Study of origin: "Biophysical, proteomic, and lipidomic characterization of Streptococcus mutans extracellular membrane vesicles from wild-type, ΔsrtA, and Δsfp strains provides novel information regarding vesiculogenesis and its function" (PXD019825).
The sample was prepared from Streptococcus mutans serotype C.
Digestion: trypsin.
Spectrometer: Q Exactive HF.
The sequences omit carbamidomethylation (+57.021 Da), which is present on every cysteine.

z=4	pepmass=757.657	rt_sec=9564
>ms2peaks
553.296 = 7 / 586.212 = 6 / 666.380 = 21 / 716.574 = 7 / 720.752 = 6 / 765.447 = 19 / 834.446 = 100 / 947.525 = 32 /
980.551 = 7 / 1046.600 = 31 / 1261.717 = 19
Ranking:
- VLGADPLVASGIGEEDMLTLVLPYIQSAR	very likely, 90%
Chemical formula: C135H223N33O43S
Monoisotopic mass: 3026.5998 Da
Explained intensity: 85%
Bond coverage: 7 of 28
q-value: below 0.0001
Species: Streptococcus mutans
Order not fixed by the main ion series: V1-P6, A9-G11, I12-L20, P23-R29
Annotated peaks: 834.446 -> y(7); 947.525 -> y(8); 1046.600 -> y(9); 553.296 -> b(6); 666.380 -> b(7); 765.447 -> b(8); 980.551 -> b(11)